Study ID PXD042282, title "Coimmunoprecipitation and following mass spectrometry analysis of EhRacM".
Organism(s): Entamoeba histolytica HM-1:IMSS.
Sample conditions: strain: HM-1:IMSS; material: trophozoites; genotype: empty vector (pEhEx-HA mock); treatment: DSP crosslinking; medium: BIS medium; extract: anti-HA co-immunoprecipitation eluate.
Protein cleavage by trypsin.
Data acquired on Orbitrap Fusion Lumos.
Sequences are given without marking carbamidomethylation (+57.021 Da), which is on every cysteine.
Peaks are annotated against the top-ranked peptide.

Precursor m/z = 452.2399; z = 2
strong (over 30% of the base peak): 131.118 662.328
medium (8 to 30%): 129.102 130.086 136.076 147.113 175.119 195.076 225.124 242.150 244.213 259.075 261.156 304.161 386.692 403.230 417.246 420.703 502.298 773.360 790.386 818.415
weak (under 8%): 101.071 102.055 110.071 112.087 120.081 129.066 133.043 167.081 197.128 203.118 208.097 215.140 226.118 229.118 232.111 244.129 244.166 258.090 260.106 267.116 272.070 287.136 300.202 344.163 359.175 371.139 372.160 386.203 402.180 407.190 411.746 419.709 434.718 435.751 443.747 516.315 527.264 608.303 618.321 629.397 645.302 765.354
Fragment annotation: 662.328 y5; 175.119 y1; 773.360 y6-NH3; 502.298 y4; 242.150 b2; 386.692 y6-H2O++; 403.230 y3; 790.386 y6; 225.124 b2-NH3; 304.161 y2; 260.106 int CV; 101.071 immonium Q; 232.111 int CV-CO; 645.302 y5-NH3; 287.136 y2-NH3; 102.055 immonium E; 386.203 y3-NH3; 133.043 immonium C(cam); 112.087 immonium R-NH3; 402.180 b3; 229.118 int VE; 359.175 int CVV
Putative peptide: LQCVVER, probability 0.99
Elemental formula: C37H66N12O12S | Matched intensity: 51% | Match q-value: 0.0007 | Neutral mass: 902.465 Da | Residues whose order the peaks leave open: none